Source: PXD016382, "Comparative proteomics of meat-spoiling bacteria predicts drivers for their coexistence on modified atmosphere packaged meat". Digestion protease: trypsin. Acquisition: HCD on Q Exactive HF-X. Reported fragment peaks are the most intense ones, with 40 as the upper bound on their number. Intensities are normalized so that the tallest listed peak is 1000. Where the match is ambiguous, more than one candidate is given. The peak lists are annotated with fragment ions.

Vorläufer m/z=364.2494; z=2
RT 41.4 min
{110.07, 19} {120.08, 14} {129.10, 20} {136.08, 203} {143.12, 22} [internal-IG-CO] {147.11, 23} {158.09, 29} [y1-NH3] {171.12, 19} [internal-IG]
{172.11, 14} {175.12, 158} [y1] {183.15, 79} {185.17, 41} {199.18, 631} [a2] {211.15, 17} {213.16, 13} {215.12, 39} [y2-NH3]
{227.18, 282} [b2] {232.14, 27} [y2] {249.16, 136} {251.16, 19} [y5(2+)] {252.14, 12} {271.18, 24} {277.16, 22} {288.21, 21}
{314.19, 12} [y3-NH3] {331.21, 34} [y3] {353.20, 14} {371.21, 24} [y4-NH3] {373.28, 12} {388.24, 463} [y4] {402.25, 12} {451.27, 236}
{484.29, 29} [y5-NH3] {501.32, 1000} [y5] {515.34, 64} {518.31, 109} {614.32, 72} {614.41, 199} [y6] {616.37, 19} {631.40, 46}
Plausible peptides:
- ILIGVGR - 99%
Chemical formula: C33H62N10O8
Precursor error: +12.4 ppm
Explained intensity: 71%
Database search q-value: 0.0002
Observed mass: 726.484 Da
Order not shown by the fragments: none